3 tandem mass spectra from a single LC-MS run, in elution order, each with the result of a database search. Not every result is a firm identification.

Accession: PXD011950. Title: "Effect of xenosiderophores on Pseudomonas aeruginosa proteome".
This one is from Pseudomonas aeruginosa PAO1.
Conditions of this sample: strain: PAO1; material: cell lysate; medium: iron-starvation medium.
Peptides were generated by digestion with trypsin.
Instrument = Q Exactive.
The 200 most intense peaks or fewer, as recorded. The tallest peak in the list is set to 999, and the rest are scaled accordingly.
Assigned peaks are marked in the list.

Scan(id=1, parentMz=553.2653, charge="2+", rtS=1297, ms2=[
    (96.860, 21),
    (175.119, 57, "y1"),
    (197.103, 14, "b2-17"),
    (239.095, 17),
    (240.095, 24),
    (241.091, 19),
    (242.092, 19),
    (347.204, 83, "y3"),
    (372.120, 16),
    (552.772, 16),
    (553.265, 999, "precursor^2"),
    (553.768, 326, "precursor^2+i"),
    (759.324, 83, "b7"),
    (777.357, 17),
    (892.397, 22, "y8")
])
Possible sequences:
#1 GRDEVSDTAR | 80%
#2 something unlisted | 20%
Neutral mass: 1104.516 Da

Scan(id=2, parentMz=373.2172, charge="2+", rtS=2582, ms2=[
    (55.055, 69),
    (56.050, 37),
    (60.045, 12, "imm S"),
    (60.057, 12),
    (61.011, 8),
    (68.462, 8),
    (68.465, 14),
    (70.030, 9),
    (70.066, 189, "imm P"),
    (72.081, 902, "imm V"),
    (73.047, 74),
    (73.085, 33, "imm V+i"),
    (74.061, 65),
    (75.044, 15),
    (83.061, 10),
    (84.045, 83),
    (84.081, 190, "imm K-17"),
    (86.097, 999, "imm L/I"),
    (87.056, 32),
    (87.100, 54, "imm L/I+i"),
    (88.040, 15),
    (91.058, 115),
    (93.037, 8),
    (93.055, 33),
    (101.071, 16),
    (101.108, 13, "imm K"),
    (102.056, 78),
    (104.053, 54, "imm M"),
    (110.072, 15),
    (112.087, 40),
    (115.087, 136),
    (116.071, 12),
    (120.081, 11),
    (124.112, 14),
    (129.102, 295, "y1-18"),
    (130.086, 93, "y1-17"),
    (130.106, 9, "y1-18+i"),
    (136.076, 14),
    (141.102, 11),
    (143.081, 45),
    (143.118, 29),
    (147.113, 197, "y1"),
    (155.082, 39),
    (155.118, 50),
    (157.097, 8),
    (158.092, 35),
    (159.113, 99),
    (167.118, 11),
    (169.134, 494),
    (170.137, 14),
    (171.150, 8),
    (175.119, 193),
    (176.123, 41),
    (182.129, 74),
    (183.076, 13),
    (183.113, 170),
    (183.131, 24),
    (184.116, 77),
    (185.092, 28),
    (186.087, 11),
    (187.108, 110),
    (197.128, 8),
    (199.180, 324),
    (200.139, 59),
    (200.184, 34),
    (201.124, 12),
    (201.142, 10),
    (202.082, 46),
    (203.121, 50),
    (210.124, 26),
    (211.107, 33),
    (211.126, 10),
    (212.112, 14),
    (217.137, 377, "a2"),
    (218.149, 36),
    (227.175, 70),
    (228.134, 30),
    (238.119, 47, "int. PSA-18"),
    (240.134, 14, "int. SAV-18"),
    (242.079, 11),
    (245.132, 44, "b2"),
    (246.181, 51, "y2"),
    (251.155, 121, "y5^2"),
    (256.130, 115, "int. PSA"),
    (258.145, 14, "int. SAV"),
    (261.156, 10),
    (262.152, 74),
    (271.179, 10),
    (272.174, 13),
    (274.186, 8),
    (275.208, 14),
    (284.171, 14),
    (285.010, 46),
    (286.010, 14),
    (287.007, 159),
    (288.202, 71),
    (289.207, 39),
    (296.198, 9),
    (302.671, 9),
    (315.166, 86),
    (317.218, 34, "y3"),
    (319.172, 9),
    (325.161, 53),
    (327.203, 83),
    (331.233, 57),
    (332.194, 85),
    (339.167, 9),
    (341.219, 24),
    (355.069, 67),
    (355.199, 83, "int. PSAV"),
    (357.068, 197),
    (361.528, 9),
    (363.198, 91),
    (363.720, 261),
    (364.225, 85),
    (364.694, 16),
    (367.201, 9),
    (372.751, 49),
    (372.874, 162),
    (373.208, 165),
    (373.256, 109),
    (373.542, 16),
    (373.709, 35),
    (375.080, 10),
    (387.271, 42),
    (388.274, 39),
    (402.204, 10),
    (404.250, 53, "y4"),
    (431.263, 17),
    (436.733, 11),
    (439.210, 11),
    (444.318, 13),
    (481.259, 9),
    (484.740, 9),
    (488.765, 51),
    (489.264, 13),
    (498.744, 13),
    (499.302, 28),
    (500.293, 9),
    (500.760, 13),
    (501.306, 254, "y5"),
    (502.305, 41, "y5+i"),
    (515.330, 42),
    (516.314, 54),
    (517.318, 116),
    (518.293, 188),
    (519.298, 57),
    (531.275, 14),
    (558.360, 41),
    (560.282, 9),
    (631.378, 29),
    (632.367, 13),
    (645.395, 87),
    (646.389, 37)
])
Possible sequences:
#1 LMPSAVK | 75%
#2 something unlisted | 25%
Neutral mass: 744.420 Da

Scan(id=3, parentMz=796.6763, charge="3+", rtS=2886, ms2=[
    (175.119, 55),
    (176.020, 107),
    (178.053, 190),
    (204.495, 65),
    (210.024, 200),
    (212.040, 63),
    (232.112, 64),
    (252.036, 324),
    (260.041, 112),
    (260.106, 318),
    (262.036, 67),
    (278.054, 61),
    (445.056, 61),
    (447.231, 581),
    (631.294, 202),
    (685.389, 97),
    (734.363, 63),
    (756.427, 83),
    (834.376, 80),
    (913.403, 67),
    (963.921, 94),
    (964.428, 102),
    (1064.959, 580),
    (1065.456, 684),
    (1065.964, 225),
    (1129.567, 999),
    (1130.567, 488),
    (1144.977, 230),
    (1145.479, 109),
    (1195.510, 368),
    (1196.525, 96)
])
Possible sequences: no confident match
Neutral mass: 2387.007 Da